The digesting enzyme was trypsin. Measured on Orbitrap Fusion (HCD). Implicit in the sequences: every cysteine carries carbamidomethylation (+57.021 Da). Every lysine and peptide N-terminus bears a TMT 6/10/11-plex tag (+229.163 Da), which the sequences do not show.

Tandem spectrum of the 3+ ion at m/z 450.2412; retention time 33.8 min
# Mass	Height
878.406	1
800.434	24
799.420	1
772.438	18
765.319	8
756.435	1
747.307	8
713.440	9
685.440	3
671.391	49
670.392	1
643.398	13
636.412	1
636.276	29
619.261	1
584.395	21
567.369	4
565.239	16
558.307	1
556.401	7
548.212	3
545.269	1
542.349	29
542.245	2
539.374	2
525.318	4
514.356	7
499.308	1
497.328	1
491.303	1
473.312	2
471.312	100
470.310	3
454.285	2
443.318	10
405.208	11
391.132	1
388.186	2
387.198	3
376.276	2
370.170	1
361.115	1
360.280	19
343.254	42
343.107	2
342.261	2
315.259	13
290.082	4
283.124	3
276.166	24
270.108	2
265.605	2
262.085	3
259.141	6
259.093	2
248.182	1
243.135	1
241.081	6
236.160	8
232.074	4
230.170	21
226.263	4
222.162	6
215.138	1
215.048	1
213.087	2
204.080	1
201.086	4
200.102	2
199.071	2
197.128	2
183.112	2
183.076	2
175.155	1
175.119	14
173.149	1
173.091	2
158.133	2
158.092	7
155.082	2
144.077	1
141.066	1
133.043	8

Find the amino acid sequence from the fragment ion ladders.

The precursor has m/z 450.2412 and charge 3+, which gives a neutral mass of 1347.702 Da.

With water plus a proton (19.018) as the starting point, the y ladder from the C-terminus reads:
y1 175.119: +156.101 = R
y2 276.166: +101.047 = T
y3 405.208: +129.042 = E
y4 565.239: +160.031 = C(+57.02)
y5 636.276: +71.037 = A
y6 765.319: +129.043 = E
y7 878.406: +113.087 = L/I
What remains between the final y ion and the whole peptide (MH+)? 470.30 = a gap (could be L/I + Q, after taking off the terminal +229.16, in either order)

Reading from the N-terminal end, the b series starts at a proton (1.007):
b1 343.254: +342.247 = L/I with the terminal +229.16
b2 471.312: +128.058 = Q
b3 584.395: +113.083 = L/I
b4 713.440: +129.045 = E

The matched sequence, LQLEACETR, has a theoretical mass of 1347.702 Da. These steps cannot tell L from I.

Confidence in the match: very strong, 99%
Ions assigned:
immonium C(cam): 133.043
y1-NH3: 158.092
EA-CO internal: 173.091
y1: 175.119
EA-H2O internal: 183.076
EA internal: 201.086
AC-CO internal: 204.080
LE-CO internal: 215.138
tag ion: 230.170
AC internal: 232.074
LE internal: 243.135
y2-NH3: 259.141
CE-CO internal: 262.085
y2: 276.166
y4++: 283.124
CE internal: 290.082
a1: 315.259
EAC-H2O internal: 343.107
b1: 343.254
EAC internal: 361.115
y3-H2O: 387.198
y3-NH3: 388.186
y3: 405.208
a2: 443.318
b2-NH3: 454.285
b2: 471.312
y4-NH3: 548.212
a3: 556.401
y4: 565.239
b3-NH3: 567.369
b3: 584.395
y5: 636.276
a4: 685.440
b4: 713.440
y6-H2O: 747.307
y6: 765.319
y7: 878.406